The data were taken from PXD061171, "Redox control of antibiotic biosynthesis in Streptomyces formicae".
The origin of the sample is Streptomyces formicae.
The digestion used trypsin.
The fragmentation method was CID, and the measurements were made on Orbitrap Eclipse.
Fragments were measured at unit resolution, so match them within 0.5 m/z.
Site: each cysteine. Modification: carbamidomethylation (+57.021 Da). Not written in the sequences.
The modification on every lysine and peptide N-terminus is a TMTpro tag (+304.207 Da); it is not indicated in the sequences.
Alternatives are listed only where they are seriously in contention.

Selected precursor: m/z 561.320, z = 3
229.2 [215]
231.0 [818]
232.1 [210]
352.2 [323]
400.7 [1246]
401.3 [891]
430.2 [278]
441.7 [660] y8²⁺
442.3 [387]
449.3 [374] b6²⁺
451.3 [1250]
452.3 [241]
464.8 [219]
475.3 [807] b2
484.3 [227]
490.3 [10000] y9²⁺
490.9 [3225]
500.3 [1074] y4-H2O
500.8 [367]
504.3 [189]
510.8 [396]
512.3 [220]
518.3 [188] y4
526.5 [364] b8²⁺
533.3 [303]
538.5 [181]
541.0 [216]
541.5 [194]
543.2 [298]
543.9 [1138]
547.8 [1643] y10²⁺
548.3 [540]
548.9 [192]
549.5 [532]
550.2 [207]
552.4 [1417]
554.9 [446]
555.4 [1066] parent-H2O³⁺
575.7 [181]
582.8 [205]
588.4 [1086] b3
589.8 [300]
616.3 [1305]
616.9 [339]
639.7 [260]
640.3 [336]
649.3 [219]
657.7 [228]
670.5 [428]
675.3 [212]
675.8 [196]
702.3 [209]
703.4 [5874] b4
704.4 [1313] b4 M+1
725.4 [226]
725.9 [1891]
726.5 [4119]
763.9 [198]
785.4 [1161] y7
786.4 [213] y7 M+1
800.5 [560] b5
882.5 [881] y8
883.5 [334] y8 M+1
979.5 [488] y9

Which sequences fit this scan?
AVIDPPPGLIDDR
Assignment confidence: 99%
Other contenders: none in contention

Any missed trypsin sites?
None present.

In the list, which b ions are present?
b2, b3, b4, b5, b6 and b8.

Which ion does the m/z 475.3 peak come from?
For m/z 475.3, the assignment is b2: the first 2 residues (AV), charge 1+.

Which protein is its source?
Ribosome maturation factor RimM (rimM, A0ABY3WP06), residues 158 to 170.